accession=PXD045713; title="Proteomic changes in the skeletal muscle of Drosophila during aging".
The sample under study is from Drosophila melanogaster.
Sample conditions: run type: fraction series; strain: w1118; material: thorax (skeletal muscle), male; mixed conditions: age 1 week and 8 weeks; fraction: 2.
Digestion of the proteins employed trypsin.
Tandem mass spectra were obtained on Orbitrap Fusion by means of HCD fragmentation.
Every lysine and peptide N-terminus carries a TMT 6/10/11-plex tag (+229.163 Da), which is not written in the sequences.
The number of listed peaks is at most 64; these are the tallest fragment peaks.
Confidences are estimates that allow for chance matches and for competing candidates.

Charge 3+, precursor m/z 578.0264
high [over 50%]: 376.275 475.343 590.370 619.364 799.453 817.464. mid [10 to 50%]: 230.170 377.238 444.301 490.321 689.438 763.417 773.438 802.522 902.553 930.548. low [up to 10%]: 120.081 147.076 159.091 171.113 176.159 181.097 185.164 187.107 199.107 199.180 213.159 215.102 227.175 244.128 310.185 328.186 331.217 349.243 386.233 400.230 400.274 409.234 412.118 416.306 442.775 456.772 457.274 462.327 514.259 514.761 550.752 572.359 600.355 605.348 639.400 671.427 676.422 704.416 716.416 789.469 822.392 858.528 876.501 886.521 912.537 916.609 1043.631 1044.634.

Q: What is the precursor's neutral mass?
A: 1731.057 Da, where the mass equals 3 times (m/z − 1.00728).

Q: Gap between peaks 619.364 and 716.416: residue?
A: For a gap of 97.052, the match is proline (P), with residue mass 97.053.

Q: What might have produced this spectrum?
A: FIEPTILVDVK (prob. 0.99)

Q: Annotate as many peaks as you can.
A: 120.081 is imm(F) | 171.113 is internal-PT-CO | 181.097 is internal-PT-H2O | 185.164 is internal-LV-CO | 187.107 is internal-VD-CO | 199.107 is internal-PT | 199.180 is internal-IL-CO | 213.159 is internal-LV | 215.102 is internal-VD | 227.175 is internal-IL | 230.170 is tag ion | 328.186 is internal-LVD | 349.243 is a1 | 376.275 is y1 | 377.238 is b1 | 462.327 is a2 | 475.343 is y2 | 490.321 is b2 | 572.359 is y3-H2O | 590.370 is y3 | 619.364 is b3 | 671.427 is y4-H2O | 689.438 is y4 | 716.416 is b4 | 789.469 is a5 | 799.453 is b5-H2O | 802.522 is y5 | 817.464 is b5 | 902.553 is a6 | 912.537 is b6-H2O | 930.548 is b6 | 1043.631 is b7

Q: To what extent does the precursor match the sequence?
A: The error is -0.8 ppm relative to the theoretical m/z of 578.0269.

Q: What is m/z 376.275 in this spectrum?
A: m/z 376.275 is assigned as y1, that is, the last residue (K), charge 1+.

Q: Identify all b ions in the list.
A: b1, b2, b3, b4, b5, b6 and b7.